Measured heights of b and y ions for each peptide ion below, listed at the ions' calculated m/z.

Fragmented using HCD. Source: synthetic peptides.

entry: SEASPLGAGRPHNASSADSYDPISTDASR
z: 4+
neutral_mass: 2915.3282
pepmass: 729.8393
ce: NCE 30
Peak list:
175.119/4 <y1>
217.082/2 <b2>
262.151/2 <y2>
288.119/3 <b3>
318.651/1 <y6++>
333.188/14 <y3>
375.151/14 <b4>
423.719/52 <y8++>
448.215/9 <y4>
449.225/2 <b14+++>
472.204/2 <b5>
481.233/6 <y9++>
549.263/19 <y5>
585.288/3 <b6>
598.279/2 <b19+++>
606.281/1 <y11++>
636.295/100 <y6>
637.815/2 <b13++>
642.309/2 <b7>
673.334/4 <b14++>
690.975/1 <b21+++>
713.346/2 <b8>
716.850/2 <b15++>
723.326/1 <b22+++>
749.379/21 <y7>
760.366/3 <b16++>
795.885/3 <b17++>
846.432/52 <y8>
853.398/14 <b18++>
896.914/16 <b19++>
926.469/5 <b10>
961.458/19 <y9>
978.446/3 <b20++>
1035.959/34 <b21++>
1160.581/2 <b12>
1345.661/1 <b14>
//

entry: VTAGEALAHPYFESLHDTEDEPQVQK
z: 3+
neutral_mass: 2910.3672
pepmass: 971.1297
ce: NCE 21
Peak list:
147.113/8 <y1>
201.123/8 <b2>
275.171/19 <y2>
374.240/10 <y3>
458.225/11 <b5>
529.262/12 <b6>
599.351/46 <y5>
642.346/23 <b7>
663.302/48 <y11++>
713.383/34 <b8>
728.394/36 <y6>
737.354/6 <b14++>
763.360/26 <y13++>
827.881/6 <y14++>
843.421/19 <y7>
850.442/45 <b9>
862.426/50 <b16++>
919.939/34 <b17++>
1031.474/90 <y17++>
1034.984/14 <b19++>
1073.511/22 <y9>
1092.498/66 <b20++>
1100.003/100 <y18++>
1135.522/73 <y19++>
1157.019/52 <b21++>
1188.538/30 <y10>
1192.064/27 <y20++>
1227.582/33 <y21++>
1269.575/11 <b23++>
1319.109/32 <b24++>
1320.614/18 <y23++>
1325.597/15 <y11>
1356.133/14 <y24++>
1383.138/14 <b25++>
1386.669/9 <b13>
1586.785/11 <b15>
//

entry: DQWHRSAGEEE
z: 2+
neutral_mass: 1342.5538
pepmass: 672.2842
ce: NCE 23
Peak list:
148.060/4 <y1>
244.093/25 <b2>
277.103/10 <y2>
405.686/1 <b6++>
406.146/2 <y3>
430.172/6 <b3>
441.204/4 <b7++>
457.702/3 <y8++>
463.167/7 <y4>
469.715/4 <b8++>
534.236/39 <b9++>
550.741/36 <y9++>
567.231/12 <b4>
598.758/100 <b10++>
614.771/32 <y10++>
621.236/7 <y6>
723.332/11 <b5>
777.337/21 <y7>
810.364/4 <b6>
881.401/12 <b7>
914.396/25 <y8>
938.423/3 <b8>
1067.465/10 <b9>
1100.476/14 <y9>
1196.508/2 <b10>
//

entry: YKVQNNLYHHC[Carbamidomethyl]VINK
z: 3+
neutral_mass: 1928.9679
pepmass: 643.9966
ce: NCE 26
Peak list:
147.113/12 <y1>
261.156/13 <y2>
292.166/29 <b2>
374.240/2 <y3>
385.703/8 <y6++>
391.234/10 <b3>
454.232/5 <y7++>
535.764/2 <y8++>
580.796/4 <b9++>
633.336/8 <b5>
633.339/8 <y5>
649.325/8 <b10++>
649.327/8 <y10++>
706.349/15 <y11++>
729.341/5 <b11++>
747.378/5 <b6>
770.378/37 <y12++>
778.875/11 <b12++>
819.912/100 <y13++>
835.417/15 <b13++>
860.462/4 <b7>
883.960/7 <y14++>
892.438/11 <b14++>
907.457/8 <y7>
1023.526/4 <b8>
1070.520/6 <y8>
1160.585/5 <b9>
//

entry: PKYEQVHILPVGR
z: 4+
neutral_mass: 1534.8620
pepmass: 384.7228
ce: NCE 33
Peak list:
175.119/21 <y1>
195.113/1 <b3++>
214.634/28 <y4++>
226.155/9 <b2>
232.140/57 <y2>
271.176/3 <y5++>
294.820/3 <b7+++>
331.209/37 <y3>
389.218/2 <b3>
428.262/97 <y4>
441.727/100 <b7++>
498.269/30 <b8++>
541.346/6 <y5>
554.811/11 <b9++>
646.320/3 <b5>
745.388/16 <b6>
882.447/14 <b7>
//

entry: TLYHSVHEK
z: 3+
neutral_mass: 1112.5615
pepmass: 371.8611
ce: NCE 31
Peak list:
147.113/28 <y1>
207.111/3 <y3++>
215.139/16 <b2>
276.155/24 <y2>
351.184/3 <b6++>
368.690/100 <y6++>
378.202/3 <b3>
413.214/52 <y3>
450.222/29 <y7++>
506.764/7 <y8++>
512.283/14 <y4>
599.315/90 <y5>
736.374/32 <y6>
899.437/4 <y7>
//

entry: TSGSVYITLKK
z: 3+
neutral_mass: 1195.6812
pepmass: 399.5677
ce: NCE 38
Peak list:
147.113/51 <y1>
189.087/36 <b2>
246.108/5 <b3>
275.208/100 <y2>
333.140/14 <b4>
388.292/35 <y3>
432.209/6 <b5>
489.340/69 <y4>
602.424/32 <y5>
765.487/43 <y6>
//

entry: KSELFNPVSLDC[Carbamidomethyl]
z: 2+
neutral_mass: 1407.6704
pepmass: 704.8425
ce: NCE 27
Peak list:
179.048/65 <y1>
216.134/1 <b2>
294.075/100 <y2>
345.177/2 <b3>
360.190/2 <b6++>
407.159/15 <y3>
408.716/5 <b7++>
458.250/8 <b8++>
458.261/8 <b4>
494.192/23 <y4>
501.766/6 <b9++>
558.308/1 <b10++>
593.260/1 <y5>
605.329/14 <b5>
615.822/1 <b11++>
690.313/30 <y6>
719.372/26 <b6>
804.356/5 <y7>
816.425/2 <b7>
915.493/29 <b8>
1002.525/12 <b9>
1064.508/1 <y9>
1115.609/17 <b10>
1193.551/1 <y10>
1230.636/17 <b11>
//

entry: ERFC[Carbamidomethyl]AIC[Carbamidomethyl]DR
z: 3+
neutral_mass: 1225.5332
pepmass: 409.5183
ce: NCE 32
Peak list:
175.119/40 <y1>
225.592/2 <y3++>
282.134/1 <y4++>
286.151/8 <b2>
290.146/10 <y2>
297.129/2 <b4++>
450.177/100 <y3>
549.253/2 <y8++>
563.261/29 <y4>
593.250/20 <b4>
634.298/10 <y5>
664.287/26 <b5>
777.371/1 <b6>
794.328/1 <y6>
//

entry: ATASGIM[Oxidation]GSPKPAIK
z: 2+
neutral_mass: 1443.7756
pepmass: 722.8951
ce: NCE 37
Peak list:
147.113/26 <y1>
173.092/23 <b2>
244.129/4 <b3>
260.197/16 <y2>
331.161/7 <b4>
331.234/5 <y3>
388.183/15 <b5>
428.287/100 <y4>
472.765/16 <y9++>
501.267/6 <b6>
529.307/4 <y10++>
556.382/5 <y5>
557.818/7 <y11++>
601.334/12 <y12++>
636.853/7 <y13++>
653.434/50 <y6>
687.376/2 <y14++>
740.466/13 <y7>
797.488/58 <y8>
944.523/42 <y9>
1057.607/5 <y10>
1114.629/12 <y11>
1201.661/9 <y12>
1272.698/5 <y13>
//

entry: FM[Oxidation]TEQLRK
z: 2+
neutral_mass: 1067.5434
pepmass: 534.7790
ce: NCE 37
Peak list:
147.113/5 <y1>
295.111/12 <b2>
303.214/8 <y2>
337.203/2 <y5++>
387.727/8 <y6++>
396.159/3 <b3>
416.298/6 <y3>
461.245/8 <y7++>
525.201/1 <b4>
544.357/27 <y4>
673.399/30 <y5>
774.447/100 <y6>
921.482/6 <y7>
//